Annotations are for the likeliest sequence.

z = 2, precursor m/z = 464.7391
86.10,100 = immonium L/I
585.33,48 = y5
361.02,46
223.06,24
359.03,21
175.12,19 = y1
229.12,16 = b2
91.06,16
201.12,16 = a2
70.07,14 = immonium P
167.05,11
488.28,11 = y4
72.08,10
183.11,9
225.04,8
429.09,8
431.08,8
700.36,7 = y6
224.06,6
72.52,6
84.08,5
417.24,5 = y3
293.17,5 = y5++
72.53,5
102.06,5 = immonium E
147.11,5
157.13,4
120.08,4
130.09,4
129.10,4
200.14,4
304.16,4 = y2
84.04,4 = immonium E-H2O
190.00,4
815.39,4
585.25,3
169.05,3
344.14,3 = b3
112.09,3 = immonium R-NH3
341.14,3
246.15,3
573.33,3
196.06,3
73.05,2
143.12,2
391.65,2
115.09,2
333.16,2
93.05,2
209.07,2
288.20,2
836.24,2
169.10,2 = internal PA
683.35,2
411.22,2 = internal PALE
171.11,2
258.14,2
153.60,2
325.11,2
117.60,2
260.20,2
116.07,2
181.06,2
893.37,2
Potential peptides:
1. LDDPALER (99%)
Mods: none
Calculated monoisotopic mass: 927.4662 Da
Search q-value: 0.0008
Organism: Nitrospira moscoviensis
Observed mass: 927.464 Da
Residues the ladder does not order: L1-D2

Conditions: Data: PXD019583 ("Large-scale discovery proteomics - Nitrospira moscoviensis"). The sample material stems from Nitrospira moscoviensis. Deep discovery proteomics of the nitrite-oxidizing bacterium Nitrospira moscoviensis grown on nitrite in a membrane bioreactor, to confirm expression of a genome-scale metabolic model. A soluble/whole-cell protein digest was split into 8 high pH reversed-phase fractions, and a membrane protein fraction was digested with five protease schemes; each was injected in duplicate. Recorded for this sample: run type: fraction series; strain: M-1; genome: NZ_CP011801.1; material: cells; medium: NOB mineral salts medium with nitrite; setting: membrane bioreactor, steady state; extract: soluble protein fraction, high pH reversed-phase fractionated; fraction: high pH fraction 1. Digestion: trypsin. Acquisition was done on Q Exactive.